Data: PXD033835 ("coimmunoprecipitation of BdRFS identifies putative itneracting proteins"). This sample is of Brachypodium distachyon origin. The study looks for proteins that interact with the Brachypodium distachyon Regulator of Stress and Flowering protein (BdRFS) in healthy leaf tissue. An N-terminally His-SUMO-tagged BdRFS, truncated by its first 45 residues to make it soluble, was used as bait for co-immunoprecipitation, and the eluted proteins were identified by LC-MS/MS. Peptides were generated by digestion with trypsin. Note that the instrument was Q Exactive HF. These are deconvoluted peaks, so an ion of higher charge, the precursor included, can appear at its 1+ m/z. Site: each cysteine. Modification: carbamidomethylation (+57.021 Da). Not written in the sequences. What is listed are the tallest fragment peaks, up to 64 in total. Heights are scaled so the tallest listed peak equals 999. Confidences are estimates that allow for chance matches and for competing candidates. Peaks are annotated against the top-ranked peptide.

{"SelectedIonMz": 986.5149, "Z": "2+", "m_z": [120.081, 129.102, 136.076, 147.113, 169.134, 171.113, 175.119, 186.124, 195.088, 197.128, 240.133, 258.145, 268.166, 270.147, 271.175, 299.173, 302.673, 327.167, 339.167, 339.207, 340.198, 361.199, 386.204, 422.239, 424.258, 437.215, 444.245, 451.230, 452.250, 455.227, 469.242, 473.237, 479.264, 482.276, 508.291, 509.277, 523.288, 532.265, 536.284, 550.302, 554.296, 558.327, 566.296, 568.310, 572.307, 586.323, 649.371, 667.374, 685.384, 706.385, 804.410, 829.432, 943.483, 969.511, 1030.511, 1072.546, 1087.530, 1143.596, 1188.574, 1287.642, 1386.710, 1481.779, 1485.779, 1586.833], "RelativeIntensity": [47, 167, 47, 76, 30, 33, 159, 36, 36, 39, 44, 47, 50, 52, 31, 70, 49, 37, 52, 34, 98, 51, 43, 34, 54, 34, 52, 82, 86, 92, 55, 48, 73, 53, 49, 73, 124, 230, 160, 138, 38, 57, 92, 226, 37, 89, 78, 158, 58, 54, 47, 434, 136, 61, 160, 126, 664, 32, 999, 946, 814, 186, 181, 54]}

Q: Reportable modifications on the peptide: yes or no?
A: No reportable modification.

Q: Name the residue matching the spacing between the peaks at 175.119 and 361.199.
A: For a gap of 186.080, the match is tryptophan (W), with residue mass 186.079.

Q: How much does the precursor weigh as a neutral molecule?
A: That works out to 1971.015 Da: (m/z − 1.00728) × 2.

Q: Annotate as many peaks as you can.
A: y11 = 1188.57 | y12 = 1287.64 | y13 = 1386.71 | y10 = 1087.53 | y7 = 829.43 | y4 = 532.27 | b7-H2O = 568.31 | y14 = 1485.78 | y9 = 1030.51 | y1 = 175.12 | b8-H2O = 667.37 | y8 = 943.48 | b7 = 586.32 | b4 = 299.17 | b8 = 685.38 | a7 = 558.33 | b6-H2O = 469.24 | y15 = 1586.83 | y2 = 361.20 | internal VTG = 258.15 | internal VTG-H2O = 240.13 | b5 = 386.20 | b2 = 171.11 | b13 = 1143.60 | a4 = 271.18

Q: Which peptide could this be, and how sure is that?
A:
- LGAGSTVVVTGSNPSIGNWR [0.99]

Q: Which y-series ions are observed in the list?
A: y1, y2, y4, y7, y8, y9, y10, y11, y12, y13, y14 and y15.

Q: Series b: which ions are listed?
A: b2, b4, b5, b7, b8 and b13.